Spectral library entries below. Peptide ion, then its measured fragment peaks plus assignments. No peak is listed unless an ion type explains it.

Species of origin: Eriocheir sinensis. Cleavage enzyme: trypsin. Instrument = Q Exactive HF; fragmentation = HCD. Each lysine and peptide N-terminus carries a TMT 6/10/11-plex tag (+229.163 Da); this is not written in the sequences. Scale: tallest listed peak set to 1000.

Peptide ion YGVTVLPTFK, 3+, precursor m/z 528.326
120.0810 ... 332 (Imm-F)
136.0757 ... 68 (Imm-Y)
171.1127 ... 238 (internal PT-CO)
181.0972 ... 52 (internal PT-H2O)
199.1077 ... 153 (internal PT)
230.1701 ... 405 (cleaved tag)
361.2256 ... 254 (y4²⁺)
365.2390 ... 41 (a1)
376.2755 ... 716 (y1)
393.2332 ... 111 (b1)
450.2549 ... 133 (b2)
521.3267 ... 64 (a3)
523.3439 ... 593 (y2)
549.3234 ... 286 (b3)
606.3823 ... 45 (y3-H2O)
624.3906 ... 436 (y3)
632.3601 ... 474 (b4-H2O)
650.3707 ... 948 (b4)
703.4340 ... 126 (y4-H2O)
721.4442 ... 1000 (y4)
731.4286 ... 221 (b5-H2O)
749.4387 ... 717 (b5)
834.5278 ... 71 (y5)
862.5226 ... 187 (b6)
Match probability: 99%